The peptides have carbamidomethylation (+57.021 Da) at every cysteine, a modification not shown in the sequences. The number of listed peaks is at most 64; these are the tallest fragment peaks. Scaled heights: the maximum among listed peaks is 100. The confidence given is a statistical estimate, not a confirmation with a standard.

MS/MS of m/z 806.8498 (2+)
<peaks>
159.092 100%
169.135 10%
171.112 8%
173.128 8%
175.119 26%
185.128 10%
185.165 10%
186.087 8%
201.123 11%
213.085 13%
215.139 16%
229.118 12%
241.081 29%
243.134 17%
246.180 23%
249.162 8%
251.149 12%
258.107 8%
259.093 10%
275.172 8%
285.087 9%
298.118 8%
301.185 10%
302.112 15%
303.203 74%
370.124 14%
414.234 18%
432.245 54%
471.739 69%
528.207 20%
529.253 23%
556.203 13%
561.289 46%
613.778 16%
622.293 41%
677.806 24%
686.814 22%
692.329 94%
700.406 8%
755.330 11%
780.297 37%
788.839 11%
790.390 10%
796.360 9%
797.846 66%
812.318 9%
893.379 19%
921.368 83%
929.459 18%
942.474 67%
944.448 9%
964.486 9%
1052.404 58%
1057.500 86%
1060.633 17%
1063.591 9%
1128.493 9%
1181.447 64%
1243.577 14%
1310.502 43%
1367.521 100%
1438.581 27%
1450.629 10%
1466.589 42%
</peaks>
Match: (pyro)-QEEWDHLMEEGVK
P(correct): 0.99
Modified residues: cyclisation to pyroglutamate on the N-terminus
Theoretical neutral mass: 1611.6875 Da
Precursor error: -1.5 ppm
Matched intensity: 78%
Backbone bonds with an ion: 10 of 12
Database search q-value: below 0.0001
Protein: Glutamate synthase small subunit gltD (gltD, O67845)
Residues: 332-344
Neutral mass: 1611.685 Da
Residues the ladder does not order: Q1-E2, H6-L7
Peak identities:
159.09: W immonium
213.09: a2
241.08: b2
246.18: y2
251.15: HL internal
259.09: EE internal
302.11: WD internal
303.20: y3
370.12: b3
414.23: y4-H2O
432.25: y4
471.74: y8++
528.21: a4
529.25: y9++
556.20: b4
561.29: y5
613.78: y10-NH3++
622.29: y10++
677.81: y11-H2O++
686.81: y11++
692.33: y6
797.85: parent-H2O++
893.38: a7
921.37: b7
942.47: y8
1052.40: b8
1057.50: y9
1181.45: b9
1243.58: y10
1310.50: b10
1367.52: b11
1466.59: b12

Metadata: Derived from Aquifex aeolicus. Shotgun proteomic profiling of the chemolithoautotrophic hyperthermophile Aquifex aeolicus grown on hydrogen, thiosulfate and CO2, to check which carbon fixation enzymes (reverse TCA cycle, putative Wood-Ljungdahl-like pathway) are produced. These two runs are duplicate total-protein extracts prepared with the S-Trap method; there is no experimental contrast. Conditions of this sample: strain: VF5; material: cells; medium: SME mineral medium with thiosulfate under H2/CO2; time: late exponential phase; extract: total protein extract (5% SDS), S-Trap digestion. Digestion was done with trypsin. Mass spectrometer: Q Exactive. Fragmentation method: HCD.